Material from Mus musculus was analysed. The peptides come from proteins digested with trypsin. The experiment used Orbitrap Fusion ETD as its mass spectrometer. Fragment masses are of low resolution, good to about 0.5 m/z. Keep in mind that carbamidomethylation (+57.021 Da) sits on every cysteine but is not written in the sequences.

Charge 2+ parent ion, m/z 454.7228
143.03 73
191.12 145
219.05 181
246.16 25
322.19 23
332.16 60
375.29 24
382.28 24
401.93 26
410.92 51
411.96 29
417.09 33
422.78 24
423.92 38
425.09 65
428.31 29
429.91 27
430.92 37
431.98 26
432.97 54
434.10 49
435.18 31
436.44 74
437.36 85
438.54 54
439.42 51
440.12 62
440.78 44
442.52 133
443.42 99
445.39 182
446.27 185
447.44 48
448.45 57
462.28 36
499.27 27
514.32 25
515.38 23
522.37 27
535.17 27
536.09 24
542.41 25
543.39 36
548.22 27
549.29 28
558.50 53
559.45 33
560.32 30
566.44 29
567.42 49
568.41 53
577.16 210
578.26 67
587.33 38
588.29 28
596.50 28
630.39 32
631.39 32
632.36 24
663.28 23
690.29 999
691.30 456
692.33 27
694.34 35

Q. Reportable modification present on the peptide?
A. No, nothing to report.

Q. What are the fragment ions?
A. {"y(2)": 246.16, "y(3)": 375.29, "y(4)": 462.28, "y(5)": 577.16, "y(6)": 690.29, "b(2)": 219.05, "b(3)": 332.16, "b(6)": 663.28, "a(2)": 191.12, "y(5)+i": 578.26, "y(6)+i": 691.30}

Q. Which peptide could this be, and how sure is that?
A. SMLDSEVK [99%]